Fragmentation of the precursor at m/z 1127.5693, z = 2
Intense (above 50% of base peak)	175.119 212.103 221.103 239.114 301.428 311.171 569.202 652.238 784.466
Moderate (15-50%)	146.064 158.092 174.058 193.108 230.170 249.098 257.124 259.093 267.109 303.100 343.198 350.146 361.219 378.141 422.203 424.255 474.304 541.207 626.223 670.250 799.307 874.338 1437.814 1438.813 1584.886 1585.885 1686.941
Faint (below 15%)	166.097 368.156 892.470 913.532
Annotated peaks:
y(1) +R 175.119
y(3) +SV 361.219
y(4) +I 474.304
y(7) +PNV 784.466
y(13) 1437.814
y(14) +F 1584.886
b(1) +[+42.0106]-M 174.058
b(2) +E 303.100
b(4) +EH 569.202
b(5) +T 670.250
b(7) +FG 874.338
y(1)-NH3 158.092
b(5)-H2O 652.238
b(6)-H2O 799.307
a(1) 146.064
a(4) 541.207
PN internal 212.103
HT-H2O internal 221.103
HT internal 239.114
EH-H2O internal 249.098
QQ internal 257.124
EE internal 259.093
EH internal 267.109
PNV internal 311.171
EHT-H2O internal 350.146
EHT internal 368.156
PNVI internal 424.255
y(13)+i 1438.813
y(14)+i 1585.885
Best match: [+42.0106]-MEEHTFGVQQIQPNVISVR - 99%
Modifications: acetylation on the N-terminus
Chemical formula: C98H156N28O31S
Monoisotopic mass: 2253.1212 Da
Mass error: +1.3 ppm
Share of listed intensity explained: 81%
Residues whose order the peaks leave open: E3-H4, V8-Q12, P13-V15, S17-V18

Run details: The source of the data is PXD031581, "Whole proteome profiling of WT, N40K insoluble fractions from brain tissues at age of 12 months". Organism(s): Mus musculus. Sample conditions: run type: fraction series; material: hippocampus; time: 12 months of age; extract: RIPA-insoluble fraction (8 M urea, 2% SDS); tmt mix: wild type and N40K transgenic; fraction: 32. Proteolysis was carried out with trypsin. Mass spectrometer: Q Exactive HF. Fragmentation method: HCD.